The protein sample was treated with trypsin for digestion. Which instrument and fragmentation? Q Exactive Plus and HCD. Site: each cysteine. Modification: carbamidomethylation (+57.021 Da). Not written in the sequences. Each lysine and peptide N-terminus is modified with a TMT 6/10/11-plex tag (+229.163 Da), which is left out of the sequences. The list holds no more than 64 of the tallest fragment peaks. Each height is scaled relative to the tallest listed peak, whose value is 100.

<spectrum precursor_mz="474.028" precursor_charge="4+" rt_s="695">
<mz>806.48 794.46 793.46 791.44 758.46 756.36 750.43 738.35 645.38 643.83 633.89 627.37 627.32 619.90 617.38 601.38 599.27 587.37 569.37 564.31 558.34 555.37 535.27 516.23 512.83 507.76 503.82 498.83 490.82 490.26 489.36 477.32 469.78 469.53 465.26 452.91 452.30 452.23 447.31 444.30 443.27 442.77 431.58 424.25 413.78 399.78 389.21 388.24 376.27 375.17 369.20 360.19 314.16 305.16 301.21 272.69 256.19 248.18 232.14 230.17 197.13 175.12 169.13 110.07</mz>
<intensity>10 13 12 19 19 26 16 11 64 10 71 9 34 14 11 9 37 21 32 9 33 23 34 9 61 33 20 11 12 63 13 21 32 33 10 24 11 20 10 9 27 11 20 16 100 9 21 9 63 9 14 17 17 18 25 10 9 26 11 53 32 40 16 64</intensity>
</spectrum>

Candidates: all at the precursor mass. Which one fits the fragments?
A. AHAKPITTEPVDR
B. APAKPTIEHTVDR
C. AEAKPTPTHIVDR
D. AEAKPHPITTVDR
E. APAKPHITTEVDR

B. Totals of matched b and y ions: 3 for A, 11 for B, 3 for C, 4 for D and 5 for E.

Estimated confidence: 99%
Peak labels: {"413.78": "b(4)^2+", "633.89": "b(8)^2+", "110.07": "imm(H)", "490.26": "y(4)", "512.83": "b(6)^2+", "230.17": "intact tag", "175.12": "y(1)", "627.32": "y(5)", "469.53": "p-H2O^4+", "569.37": "b(7)^2+", "469.78": "p-NH3^4+", "756.36": "y(6)", "301.21": "b(1)", "389.21": "y(3)", "503.82": "b(6)-H2O^2+", "305.16": "y(5)-H2O^2+", "314.16": "y(5)^2+", "738.35": "y(6)-H2O"}